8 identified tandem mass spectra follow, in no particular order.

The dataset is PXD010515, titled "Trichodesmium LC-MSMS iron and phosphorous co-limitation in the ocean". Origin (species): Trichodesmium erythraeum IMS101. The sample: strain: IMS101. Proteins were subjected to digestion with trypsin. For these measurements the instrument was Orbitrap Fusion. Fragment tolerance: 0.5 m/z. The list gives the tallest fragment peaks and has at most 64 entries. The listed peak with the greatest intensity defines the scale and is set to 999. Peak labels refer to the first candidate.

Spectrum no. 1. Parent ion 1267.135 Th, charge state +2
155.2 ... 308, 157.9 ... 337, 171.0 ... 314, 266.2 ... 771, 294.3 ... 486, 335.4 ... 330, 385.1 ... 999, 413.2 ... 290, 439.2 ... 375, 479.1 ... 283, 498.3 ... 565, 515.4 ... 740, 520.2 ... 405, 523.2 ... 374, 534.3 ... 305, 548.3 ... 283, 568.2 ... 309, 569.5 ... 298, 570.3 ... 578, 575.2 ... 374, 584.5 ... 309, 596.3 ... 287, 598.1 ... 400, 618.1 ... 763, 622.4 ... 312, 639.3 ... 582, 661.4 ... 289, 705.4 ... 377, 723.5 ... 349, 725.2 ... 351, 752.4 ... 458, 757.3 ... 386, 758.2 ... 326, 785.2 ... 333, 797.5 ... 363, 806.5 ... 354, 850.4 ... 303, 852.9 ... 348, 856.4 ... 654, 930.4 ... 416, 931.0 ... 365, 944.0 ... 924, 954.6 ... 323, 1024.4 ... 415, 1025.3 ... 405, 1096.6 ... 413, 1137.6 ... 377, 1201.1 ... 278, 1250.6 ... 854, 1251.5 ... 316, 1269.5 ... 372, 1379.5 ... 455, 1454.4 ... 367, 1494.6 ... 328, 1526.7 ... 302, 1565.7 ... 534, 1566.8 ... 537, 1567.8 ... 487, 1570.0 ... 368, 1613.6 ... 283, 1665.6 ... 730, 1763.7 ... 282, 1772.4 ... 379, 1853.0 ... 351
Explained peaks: 1024.4: y(10), 1137.6: y(11), 1250.6: y(12), 1494.6: y(14), 1565.7: y(15), 1763.7: y(17), 498.3: b(5), 752.4: b(8)-18, 1251.5: y(12) iso1, 1566.8: y(15) iso1
First choice: IPTADNASVVADEILAGFMAGSIDR (fairly high)
Modifications: none | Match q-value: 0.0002 | Neutral mass: 2532.255 Da

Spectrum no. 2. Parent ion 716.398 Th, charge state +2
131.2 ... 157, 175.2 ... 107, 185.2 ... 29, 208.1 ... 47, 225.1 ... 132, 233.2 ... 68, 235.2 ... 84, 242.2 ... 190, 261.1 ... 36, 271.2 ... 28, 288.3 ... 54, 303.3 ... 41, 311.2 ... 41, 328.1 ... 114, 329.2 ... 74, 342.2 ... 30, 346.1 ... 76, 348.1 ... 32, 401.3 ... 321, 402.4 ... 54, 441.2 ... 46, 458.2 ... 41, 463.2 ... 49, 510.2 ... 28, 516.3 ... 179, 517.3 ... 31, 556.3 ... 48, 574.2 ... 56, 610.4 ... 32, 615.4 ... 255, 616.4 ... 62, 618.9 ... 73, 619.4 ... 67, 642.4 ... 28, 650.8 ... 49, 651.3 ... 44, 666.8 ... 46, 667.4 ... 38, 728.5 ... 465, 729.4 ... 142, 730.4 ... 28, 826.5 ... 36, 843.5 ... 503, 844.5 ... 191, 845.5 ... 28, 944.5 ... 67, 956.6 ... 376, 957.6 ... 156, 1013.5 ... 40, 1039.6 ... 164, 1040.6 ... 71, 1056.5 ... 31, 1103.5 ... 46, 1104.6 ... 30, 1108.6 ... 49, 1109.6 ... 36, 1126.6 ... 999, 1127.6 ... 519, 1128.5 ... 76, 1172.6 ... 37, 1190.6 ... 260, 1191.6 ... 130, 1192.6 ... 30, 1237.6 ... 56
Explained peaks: 175.2: y(1), 288.3: y(2), 401.3: y(3), 516.3: y(4), 615.4: y(5), 728.5: y(6), 843.5: y(7), 956.6: y(8), 1103.5: y(9), 1190.6: y(10), 242.2: b(2), 329.2: b(3), 271.2: y(2)-17, 826.5: y(7)-17, 1172.6: y(10)-18, 225.1: b(2)-17, 311.2: b(3)-18, 458.2: b(4)-18, 1013.5: b(9)-18, 1126.6: b(10)-18, 402.4: y(3) iso1, 517.3: y(4) iso1, 616.4: y(5) iso1, 729.4: y(6) iso1, 844.5: y(7) iso1, 957.6: y(8) iso1, 1104.6: y(9) iso1, 1127.6: b(10)-18 iso1, 1191.6: y(10) iso1
First choice: IQSM[+15.9949]LDIVDLIR (high)
Modifications: oxidation on M4 | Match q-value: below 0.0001 | Neutral mass: 1430.781 Da

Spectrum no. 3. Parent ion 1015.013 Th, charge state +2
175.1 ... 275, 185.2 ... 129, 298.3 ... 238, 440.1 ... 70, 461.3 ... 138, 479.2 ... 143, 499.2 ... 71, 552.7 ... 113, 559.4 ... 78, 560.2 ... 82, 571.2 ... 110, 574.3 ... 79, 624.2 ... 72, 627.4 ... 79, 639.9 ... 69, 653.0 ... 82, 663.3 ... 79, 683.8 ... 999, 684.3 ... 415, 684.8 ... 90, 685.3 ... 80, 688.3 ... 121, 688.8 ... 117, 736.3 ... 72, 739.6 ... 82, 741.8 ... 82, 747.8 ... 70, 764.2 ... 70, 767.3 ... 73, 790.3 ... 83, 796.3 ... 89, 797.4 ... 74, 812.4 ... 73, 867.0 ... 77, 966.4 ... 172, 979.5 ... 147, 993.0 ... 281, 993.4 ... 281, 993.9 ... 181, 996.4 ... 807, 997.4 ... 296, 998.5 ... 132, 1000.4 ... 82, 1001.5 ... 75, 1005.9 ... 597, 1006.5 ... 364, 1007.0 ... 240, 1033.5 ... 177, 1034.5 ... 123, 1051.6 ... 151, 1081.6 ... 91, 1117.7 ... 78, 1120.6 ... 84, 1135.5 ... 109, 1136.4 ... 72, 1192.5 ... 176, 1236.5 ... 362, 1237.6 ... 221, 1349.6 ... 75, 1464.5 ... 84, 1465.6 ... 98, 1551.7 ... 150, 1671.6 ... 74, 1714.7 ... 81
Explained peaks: 175.1: y(1), 996.4: y(9), 627.4: y(11)^2+, 683.8: y(12)^2+, 741.8: y(13)^2+, 185.2: b(2), 298.3: b(3), 461.3: b(4), 663.3: b(6), 1033.5: b(9), 767.3: y(6)-18, 1135.5: y(10)-17, 1236.5: y(11)-17, 1349.6: y(12)-17, 1551.7: y(14)-17, 1714.7: y(15)-17, 979.5: y(17)^2+ or y(9)-17, 1005.9: prec-18^2+, 997.4: y(9) iso1, 1034.5: b(9) iso1, 1136.4: y(10)-17 iso1, 1237.6: y(11)-17 iso1
First choice: ALLYSDITRPGGNMYTTR (high)
Modifications: none | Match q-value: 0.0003 | Neutral mass: 2028.011 Da

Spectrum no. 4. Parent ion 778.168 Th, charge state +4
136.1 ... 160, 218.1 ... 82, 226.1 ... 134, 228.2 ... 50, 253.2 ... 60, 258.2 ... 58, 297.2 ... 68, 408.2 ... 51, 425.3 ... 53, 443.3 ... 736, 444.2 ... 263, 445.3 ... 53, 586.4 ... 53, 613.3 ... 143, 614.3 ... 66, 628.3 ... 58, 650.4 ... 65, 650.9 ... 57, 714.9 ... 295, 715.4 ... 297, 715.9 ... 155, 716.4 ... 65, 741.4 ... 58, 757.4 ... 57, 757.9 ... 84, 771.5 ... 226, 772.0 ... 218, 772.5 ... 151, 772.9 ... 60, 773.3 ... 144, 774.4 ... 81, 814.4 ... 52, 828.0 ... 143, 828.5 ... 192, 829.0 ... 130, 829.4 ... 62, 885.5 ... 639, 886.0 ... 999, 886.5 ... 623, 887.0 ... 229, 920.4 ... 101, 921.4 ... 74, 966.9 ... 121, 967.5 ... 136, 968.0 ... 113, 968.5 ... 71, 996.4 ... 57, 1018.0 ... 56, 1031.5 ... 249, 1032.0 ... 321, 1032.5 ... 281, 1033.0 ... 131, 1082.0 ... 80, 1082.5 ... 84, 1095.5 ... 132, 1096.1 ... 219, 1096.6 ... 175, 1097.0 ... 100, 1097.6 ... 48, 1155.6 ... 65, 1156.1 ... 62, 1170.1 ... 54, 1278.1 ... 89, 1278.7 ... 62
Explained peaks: 218.1: y(2), 443.3: y(4), 613.3: y(6), 920.4: y(8), 650.4: b(11)^2+, 715.4: b(12)^2+, 771.5: b(13)^2+, 828.5: b(14)^2+, 886.0: b(15)^2+, 967.5: b(16)^2+, 1032.0: b(17)^2+, 1096.1: b(18)^2+, 1278.1: b(21)^2+, 425.3: y(4)-18, 1018.0: y(17)-18^2+, 253.2: b(2)-17, 136.1: Y immonium, 444.2: y(4) iso1, 614.3: y(6) iso1, 921.4: y(8) iso1
First choice: LRPNPIRPIIEELIDYEQFC[+57.0215]GIPQAK (high)
Modifications: carbamidomethylation on C20 | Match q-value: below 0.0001 | Neutral mass: 3108.643 Da

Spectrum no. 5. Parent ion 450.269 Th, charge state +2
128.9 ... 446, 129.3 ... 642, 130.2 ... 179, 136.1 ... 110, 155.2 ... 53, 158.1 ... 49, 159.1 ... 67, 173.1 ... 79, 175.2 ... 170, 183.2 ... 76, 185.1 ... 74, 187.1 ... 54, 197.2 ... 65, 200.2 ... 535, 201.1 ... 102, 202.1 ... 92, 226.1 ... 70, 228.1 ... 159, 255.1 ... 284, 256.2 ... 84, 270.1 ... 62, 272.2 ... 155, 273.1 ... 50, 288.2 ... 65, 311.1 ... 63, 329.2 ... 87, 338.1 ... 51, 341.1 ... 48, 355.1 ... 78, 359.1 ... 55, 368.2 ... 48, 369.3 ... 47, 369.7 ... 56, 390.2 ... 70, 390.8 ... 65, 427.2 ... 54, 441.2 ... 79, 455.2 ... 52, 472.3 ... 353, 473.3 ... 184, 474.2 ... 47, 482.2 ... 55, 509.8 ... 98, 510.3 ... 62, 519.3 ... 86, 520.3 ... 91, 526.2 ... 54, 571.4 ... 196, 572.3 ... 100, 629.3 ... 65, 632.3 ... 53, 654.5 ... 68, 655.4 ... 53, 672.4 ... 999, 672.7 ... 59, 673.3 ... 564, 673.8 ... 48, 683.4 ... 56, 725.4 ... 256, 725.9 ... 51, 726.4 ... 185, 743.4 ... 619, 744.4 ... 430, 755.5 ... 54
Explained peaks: 175.2: y(1), 272.2: y(2), 201.1: b(2), 725.4: b(7), 158.1: y(1)-17, 255.1: y(2)-17, 183.2: b(2)-18, 173.1: a(2), 329.2: y(3) or b(3), 571.4: y(5) or b(5)
First choice: SIKIEGPR (fairly high)
Modifications: none | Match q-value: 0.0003 | Neutral mass: 898.523 Da

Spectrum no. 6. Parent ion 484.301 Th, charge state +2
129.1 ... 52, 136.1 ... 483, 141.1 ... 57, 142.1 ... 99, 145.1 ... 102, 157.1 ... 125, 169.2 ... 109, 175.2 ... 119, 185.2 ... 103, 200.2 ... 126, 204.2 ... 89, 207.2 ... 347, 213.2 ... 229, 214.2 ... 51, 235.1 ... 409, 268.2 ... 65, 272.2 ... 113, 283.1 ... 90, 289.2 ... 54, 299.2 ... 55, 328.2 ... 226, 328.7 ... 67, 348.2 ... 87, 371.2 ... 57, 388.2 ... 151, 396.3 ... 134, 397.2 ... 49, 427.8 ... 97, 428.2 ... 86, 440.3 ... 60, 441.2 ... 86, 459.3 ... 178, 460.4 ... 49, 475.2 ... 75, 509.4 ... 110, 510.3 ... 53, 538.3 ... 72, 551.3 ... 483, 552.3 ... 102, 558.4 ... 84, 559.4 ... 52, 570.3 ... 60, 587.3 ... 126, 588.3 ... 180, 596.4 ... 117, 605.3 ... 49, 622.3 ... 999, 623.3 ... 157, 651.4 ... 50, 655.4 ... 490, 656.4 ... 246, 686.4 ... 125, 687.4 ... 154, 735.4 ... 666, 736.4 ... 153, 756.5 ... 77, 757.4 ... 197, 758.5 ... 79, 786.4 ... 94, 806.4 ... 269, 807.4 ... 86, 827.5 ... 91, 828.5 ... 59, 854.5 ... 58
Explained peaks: 204.2: y(2), 388.2: y(4), 459.3: y(5), 587.3: y(6), 686.4: y(7), 757.4: y(8), 854.5: y(9), 427.8: y(9)^2+, 509.4: b(5), 651.4: b(7), 129.1: y(1)-18, 299.2: y(3)-18, 371.2: y(4)-17, 570.3: y(6)-17, 475.2: prec-18^2+, 460.4: y(5) iso1, 758.5: y(8) iso1
First choice: IPAVQAAIGK (fairly high)
Modifications: none | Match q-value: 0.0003 | Neutral mass: 966.587 Da

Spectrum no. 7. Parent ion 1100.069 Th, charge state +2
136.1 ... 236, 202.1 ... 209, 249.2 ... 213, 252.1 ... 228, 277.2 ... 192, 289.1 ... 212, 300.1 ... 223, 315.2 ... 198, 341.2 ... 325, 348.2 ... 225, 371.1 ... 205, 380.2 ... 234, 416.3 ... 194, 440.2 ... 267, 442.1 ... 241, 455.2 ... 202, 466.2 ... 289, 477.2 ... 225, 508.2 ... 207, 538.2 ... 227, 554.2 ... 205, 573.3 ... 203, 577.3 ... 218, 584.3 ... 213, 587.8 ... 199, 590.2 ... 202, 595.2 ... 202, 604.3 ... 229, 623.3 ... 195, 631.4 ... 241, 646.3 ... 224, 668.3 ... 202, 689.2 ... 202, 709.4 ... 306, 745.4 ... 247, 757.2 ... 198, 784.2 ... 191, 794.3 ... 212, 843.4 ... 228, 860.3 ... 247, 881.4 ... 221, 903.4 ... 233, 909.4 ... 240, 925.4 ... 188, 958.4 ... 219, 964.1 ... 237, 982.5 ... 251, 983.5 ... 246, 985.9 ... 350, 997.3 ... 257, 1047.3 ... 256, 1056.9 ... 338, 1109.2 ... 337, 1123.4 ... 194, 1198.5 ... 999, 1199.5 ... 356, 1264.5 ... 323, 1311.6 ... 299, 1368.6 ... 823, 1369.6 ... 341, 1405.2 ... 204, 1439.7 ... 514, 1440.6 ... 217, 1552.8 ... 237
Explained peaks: 909.4: y(8), 1198.5: y(11), 1311.6: y(12), 1368.6: y(13), 1439.7: y(14), 1552.8: y(15), 277.2: b(2), 249.2: a(2), 1199.5: y(11) iso1, 1369.6: y(13) iso1, 1440.6: y(14) iso1
First choice: YLLEQLAGISTTVNYASEAR (fairly high)
Modifications: none | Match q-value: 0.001 | Neutral mass: 2198.123 Da

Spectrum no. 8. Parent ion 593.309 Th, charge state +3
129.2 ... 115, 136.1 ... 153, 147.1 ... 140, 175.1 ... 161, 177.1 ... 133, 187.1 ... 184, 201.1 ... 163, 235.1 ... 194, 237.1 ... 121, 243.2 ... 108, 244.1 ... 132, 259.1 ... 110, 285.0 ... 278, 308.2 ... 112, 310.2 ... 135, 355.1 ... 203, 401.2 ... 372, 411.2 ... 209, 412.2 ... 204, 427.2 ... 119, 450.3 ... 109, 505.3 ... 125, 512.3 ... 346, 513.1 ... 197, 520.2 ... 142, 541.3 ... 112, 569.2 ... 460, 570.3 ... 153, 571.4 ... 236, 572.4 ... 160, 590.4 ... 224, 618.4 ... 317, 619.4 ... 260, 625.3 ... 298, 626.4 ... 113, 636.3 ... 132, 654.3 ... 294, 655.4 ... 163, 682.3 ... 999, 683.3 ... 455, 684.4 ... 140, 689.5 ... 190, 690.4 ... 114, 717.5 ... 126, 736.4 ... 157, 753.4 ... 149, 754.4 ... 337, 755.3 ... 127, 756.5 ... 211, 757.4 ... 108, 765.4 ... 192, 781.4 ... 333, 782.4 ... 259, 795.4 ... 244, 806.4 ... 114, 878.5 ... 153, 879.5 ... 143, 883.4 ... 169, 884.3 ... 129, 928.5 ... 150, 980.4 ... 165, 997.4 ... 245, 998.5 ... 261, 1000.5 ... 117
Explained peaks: 147.1: y(1), 310.2: y(2), 411.2: y(3), 512.3: y(4), 625.3: y(5), 754.4: y(6), 883.4: y(7), 997.4: y(8), 689.5: y(12)^2+, 401.2: b(3), 201.1: b(3)^2+, 569.2: b(5), 682.3: b(6), 781.4: b(7), 736.4: y(6)-18, 237.1: b(2)-17, 654.3: a(6), 129.2: a(1) or y(1)-18, 136.1: Y immonium, 570.3: b(5) iso1, 626.4: y(5) iso1, 683.3: b(6) iso1, 755.3: y(6) iso1
First choice: RPM[+15.9949]PALVNEELTTYK (high)
Modifications: oxidation on M3 | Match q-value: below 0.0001 | Neutral mass: 1776.905 Da